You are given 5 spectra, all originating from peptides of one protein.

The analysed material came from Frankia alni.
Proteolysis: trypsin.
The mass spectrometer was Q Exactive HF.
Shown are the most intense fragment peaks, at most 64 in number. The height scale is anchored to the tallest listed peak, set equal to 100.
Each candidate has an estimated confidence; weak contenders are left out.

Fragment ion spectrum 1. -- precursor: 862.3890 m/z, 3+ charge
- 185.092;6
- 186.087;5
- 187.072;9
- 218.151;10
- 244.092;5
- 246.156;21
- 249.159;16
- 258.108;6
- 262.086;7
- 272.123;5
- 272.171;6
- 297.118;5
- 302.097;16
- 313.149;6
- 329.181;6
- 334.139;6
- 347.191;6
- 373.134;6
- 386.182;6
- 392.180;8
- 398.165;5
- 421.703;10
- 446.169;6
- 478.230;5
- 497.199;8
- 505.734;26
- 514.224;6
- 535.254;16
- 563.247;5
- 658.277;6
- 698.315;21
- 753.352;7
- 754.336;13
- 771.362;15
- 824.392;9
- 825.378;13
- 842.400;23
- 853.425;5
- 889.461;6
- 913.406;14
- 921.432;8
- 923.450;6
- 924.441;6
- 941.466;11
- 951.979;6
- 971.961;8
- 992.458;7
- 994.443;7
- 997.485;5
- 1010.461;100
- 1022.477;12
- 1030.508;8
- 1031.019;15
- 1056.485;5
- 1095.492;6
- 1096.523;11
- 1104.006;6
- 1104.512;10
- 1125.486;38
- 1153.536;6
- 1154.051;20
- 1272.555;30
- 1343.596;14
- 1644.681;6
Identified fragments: 218.151 (y2 +AK), 347.191 (y3 +E), 478.230 (y4 +M), 535.254 (y5 +G), 698.315 (y6 +Y), 913.406 (y8 +SQ), 1010.461 (y9 +P), 505.734 (y9²⁺), 1125.486 (y10 +D), 563.247 (y10²⁺), 1272.555 (y11 +F), 1343.596 (y12 +A), 1644.681 (y15 +DGE), 514.224 (b5), 658.277 (b7 +SG), 771.362 (b8 +L), 842.400 (b9 +A), 941.466 (b10 +V), 1056.485 (b11 +D), 329.181 (y3-H2O), 992.458 (y9-H2O), 297.118 (b3-NH3), 497.199 (b5-NH3), 753.352 (b8-H2O), 754.336 (b8-NH3), 824.392 (b9-H2O), 825.378 (b9-NH3), 923.450 (b10-H2O), 924.441 (b10-NH3), 185.092 (int PS), 186.087 (int AN), 187.072 (int GE), 244.092 (int NE), 258.108 (int GEA), 272.123 (int VDG), 302.097 (int DGE), 313.149 (int PSQ), 334.139 (int AFD), 373.134 (int DGEA)
Potential peptides:
* QANEASGLAVDGEAFDPSQYGMEAK | 99%

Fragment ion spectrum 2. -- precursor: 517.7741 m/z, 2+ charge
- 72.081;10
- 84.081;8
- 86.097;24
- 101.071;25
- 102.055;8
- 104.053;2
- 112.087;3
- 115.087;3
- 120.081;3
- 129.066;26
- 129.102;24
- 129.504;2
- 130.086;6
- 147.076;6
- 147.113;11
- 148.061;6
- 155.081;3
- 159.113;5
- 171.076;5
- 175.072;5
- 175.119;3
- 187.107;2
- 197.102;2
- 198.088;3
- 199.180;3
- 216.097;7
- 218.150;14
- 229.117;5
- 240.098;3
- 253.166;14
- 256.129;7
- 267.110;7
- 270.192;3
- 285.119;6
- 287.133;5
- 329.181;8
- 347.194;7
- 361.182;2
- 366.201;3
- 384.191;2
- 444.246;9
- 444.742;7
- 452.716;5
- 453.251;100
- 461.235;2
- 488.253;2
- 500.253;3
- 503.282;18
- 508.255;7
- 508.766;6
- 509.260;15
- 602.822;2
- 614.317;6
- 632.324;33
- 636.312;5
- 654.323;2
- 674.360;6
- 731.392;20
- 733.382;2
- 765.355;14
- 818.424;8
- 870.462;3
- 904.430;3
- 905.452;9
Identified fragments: 148.061 (y1 +E), 361.182 (y3 +GR), 508.255 (y4 +F), 636.312 (y5 +Q), 765.355 (y6 +E), 461.235 (y7²⁺ +R), 270.192 (b2 +LR), 674.360 (b5 +EQF), 731.392 (b6 +G), 366.201 (b6²⁺), 444.246 (b7²⁺ +R), 287.133 (y2-NH3), 904.430 (y7-NH3), 452.716 (y7-NH3²⁺), 253.166 (b2-NH3), 870.462 (b7-NH3), 508.766 (prec-H2O²⁺), 509.260 (prec-NH3²⁺), 86.097 (immonium L/I), 101.071 (immonium Q), 102.055 (immonium E), 112.087 (immonium R-NH3), 120.081 (immonium F)
Potential peptides:
* LREQFGRE | 99%

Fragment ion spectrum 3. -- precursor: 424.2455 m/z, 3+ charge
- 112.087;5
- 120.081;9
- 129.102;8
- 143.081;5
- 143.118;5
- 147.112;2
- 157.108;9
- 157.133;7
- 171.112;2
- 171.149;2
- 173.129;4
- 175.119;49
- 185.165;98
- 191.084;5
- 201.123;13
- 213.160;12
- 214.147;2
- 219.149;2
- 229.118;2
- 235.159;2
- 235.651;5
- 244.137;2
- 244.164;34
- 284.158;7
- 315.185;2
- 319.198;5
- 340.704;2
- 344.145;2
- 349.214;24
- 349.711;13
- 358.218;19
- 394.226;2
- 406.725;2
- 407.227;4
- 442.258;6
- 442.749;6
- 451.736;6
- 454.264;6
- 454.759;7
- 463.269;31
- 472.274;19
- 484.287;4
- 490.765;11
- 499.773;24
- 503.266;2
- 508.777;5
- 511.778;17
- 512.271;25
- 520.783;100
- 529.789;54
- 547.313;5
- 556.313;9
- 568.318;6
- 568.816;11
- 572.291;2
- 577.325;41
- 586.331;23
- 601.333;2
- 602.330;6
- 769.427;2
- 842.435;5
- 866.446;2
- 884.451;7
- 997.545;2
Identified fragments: 175.119 (y1 +R), 244.164 (y3²⁺ +RR), 358.218 (y5²⁺ +LD), 472.274 (y7²⁺ +ID), 315.185 (y7³⁺), 529.789 (y8²⁺ +D), 586.331 (y9²⁺ +I), 213.160 (b2 +VI), 157.108 (y1-H2O), 235.651 (y3-NH3²⁺), 349.214 (y5-H2O²⁺), 406.725 (y6-H2O²⁺), 463.269 (y7-H2O²⁺), 520.783 (y8-H2O²⁺), 577.325 (y9-H2O²⁺), 185.165 (a2), 201.123 (int ID-CO), 229.118 (int ID), 344.145 (int DID), 112.087 (immonium R-NH3)
Potential peptides:
* VIDIDLDRRR | 98%

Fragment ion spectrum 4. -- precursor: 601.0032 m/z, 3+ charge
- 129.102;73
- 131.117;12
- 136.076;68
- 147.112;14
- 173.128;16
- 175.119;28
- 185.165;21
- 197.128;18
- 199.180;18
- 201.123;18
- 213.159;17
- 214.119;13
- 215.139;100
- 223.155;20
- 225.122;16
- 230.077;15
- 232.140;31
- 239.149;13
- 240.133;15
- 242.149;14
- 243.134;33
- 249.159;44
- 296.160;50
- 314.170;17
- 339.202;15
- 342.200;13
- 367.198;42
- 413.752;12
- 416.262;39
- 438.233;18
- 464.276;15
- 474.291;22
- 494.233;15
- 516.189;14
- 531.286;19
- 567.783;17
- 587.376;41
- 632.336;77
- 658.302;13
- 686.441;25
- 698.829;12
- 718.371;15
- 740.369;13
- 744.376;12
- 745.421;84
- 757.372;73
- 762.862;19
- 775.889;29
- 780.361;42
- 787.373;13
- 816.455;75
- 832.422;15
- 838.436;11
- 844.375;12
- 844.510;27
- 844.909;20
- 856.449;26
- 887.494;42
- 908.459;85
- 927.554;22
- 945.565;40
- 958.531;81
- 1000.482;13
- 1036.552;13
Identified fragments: 147.112 (y1 +K), 173.128 (y3²⁺ +VV), 474.291 (y4 +E), 587.376 (y5 +I), 686.441 (y6 +V), 844.510 (y8 +GT), 945.565 (y9 +T), 658.302 (b6), 757.372 (b7 +V), 856.449 (b8 +V), 129.102 (y1-H2O), 413.752 (y8-H2O²⁺), 927.554 (y9-H2O), 464.276 (y9-H2O²⁺), 339.202 (b3-H2O), 838.436 (b8-H2O)
Potential peptides:
* LKDEDGVVTGTVIEVVK | 99%

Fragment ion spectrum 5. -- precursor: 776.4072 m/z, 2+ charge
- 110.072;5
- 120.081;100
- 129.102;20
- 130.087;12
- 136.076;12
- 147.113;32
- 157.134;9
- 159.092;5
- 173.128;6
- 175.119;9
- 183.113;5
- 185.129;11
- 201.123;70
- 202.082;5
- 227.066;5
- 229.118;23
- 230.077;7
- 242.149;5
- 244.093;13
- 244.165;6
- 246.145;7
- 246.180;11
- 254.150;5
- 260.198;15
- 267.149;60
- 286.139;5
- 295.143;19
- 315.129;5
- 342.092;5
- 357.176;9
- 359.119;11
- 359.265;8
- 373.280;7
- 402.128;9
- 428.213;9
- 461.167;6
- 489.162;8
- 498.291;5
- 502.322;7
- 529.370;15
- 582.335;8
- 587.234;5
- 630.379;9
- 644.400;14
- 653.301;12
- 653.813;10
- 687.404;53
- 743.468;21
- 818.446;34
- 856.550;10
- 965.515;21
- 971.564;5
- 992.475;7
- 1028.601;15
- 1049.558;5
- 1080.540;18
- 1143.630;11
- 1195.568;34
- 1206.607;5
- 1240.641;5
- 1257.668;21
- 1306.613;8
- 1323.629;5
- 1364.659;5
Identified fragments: 147.113 (y1 +K), 246.180 (y2 +V), 359.265 (y3 +I), 529.370 (y5 +GI), 644.400 (y6 +D), 743.468 (y7 +V), 856.550 (y8 +I), 971.564 (y9 +D), 1028.601 (y10 +G), 1143.630 (y11 +D), 1257.668 (y12 +N), 295.143 (b2 +FF), 1306.613 (b12), 129.102 (y1-H2O), 130.087 (y1-NH3), 1240.641 (y12-NH3), 267.149 (a2), 286.139 (int GDI), 402.128 (int NDGD), 120.081 (immonium F)
Potential peptides:
* FFNDGDIVDGIIVK | 99%
Probable second peptide in the scan: DLQDDFMGGAEIIK, charge 2, m/z 776.37; its peaks: 229.118 (b2), 260.198 (y2), 357.176 (b3), 373.280 (y3), 502.322 (y4), 587.234 (b5), 630.379 (y6), 687.404 (y7), 818.446 (y8), 965.515 (y9), 1080.540 (y10), 1195.568 (y11), 1323.629 (y12)

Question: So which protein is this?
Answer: Small ribosomal subunit protein bS1 (rpsA, Q0RPU6).

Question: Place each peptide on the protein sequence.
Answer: FFNDGDIVDGIIVK (70-83), LKDEDGVVTGTVIEVVK (157-173), VIDIDLDRRR (386-395), QANEASGLAVDGEAFDPSQYGMEAK (402-426), LREQFGRE (511-518).

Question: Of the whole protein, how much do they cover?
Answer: In residues: 74 of 518, or 14%.